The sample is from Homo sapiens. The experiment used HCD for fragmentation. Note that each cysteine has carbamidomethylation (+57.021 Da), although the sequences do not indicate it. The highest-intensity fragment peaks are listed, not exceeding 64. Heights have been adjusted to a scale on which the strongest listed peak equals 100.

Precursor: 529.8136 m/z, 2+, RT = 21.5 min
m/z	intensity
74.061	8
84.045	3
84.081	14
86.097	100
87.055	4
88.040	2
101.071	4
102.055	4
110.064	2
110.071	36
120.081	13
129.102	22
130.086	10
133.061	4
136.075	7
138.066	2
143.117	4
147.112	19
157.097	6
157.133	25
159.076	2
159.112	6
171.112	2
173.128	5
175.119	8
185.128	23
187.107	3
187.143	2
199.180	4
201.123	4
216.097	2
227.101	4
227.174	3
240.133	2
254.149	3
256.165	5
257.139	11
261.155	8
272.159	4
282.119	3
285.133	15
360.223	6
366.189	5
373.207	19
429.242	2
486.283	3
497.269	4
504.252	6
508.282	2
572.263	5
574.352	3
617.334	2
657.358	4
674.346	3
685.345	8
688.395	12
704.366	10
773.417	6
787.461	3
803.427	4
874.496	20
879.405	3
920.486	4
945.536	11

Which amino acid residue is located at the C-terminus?
Lysine, K.

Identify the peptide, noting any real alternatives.
IASVNTLVNK
Conf.: 99%
Alternative assignments: none found

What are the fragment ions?
147.11 y1
261.16 y2
360.22 y3
574.35 y5
688.40 y6
787.46 y7
874.50 y8
945.54 y9
185.13 b2
272.16 b3
129.10 y1-H2O
130.09 y1-NH3
429.24 y8-NH3 2+
254.15 b3-H2O
157.13 a2
159.08 int AS
159.11 int SV-CO
187.11 int SV
216.10 int NT
74.06 immonium T
84.08 immonium K-NH3
86.10 immonium L/I
87.06 immonium N

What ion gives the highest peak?
The peak at m/z 86.097 is the ion immonium L/I, which here means the immonium ion of leucine or isoleucine.

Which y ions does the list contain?
y1, y2, y3, y5, y6, y7, y8 and y9.

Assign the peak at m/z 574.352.
The peak at m/z 574.352 is assigned to y5, which represents the last 5 residues (TLVNK), charge 1+.

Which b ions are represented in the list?
b2 and b3.